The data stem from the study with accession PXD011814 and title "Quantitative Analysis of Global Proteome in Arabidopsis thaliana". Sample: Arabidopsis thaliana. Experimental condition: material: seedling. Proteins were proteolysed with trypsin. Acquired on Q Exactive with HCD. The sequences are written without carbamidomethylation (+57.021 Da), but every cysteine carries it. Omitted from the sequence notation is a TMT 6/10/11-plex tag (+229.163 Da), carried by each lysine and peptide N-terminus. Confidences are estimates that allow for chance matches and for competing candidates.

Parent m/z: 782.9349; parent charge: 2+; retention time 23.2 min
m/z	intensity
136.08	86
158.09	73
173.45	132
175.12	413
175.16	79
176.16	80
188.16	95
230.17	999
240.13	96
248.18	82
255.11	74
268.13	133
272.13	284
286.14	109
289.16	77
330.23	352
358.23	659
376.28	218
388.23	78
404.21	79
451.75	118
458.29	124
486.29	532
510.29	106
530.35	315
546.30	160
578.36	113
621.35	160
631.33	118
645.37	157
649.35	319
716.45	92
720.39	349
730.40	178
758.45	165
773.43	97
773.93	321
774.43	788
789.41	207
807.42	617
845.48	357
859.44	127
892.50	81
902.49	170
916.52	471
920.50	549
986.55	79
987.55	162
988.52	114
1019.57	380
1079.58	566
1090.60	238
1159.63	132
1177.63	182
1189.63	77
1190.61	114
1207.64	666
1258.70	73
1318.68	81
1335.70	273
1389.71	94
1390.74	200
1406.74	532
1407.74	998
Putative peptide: QQYASIVASVNR, firm
Modified residues: only the fixed ones
Chemical formula: C65[13C]4H114N19[15N]O21
Calculated monoisotopic mass: 1563.8572 Da
Precursor mass error: -1.2 ppm
Share of listed intensity explained: 69%
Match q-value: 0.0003
Observed mass: 1563.855 Da
Fragment ions: Imm-Y 136.08, y1-NH3 158.09, y1 175.12, tag ion 230.17, y2-NH3 272.13, y2 289.16, a1 330.23, b1 358.23, y3 388.23, a2 458.29, b2 486.29, y5 546.30, a3 621.35, y6 645.37, b3 649.35, b4 720.39, y7 758.45, precursor-H2O(2+) 773.93, precursor-NH3(2+) 774.43, b5-H2O 789.41, b5 807.42, y8 845.48, a6 892.50, b6-H2O 902.49, y9 916.52, b6 920.50, b7 1019.57, y10 1079.58, b8 1090.60, b9-H2O 1159.63, b9 1177.63, y11-H2O 1189.63, y11-NH3 1190.61, y11 1207.64, b10-H2O 1258.70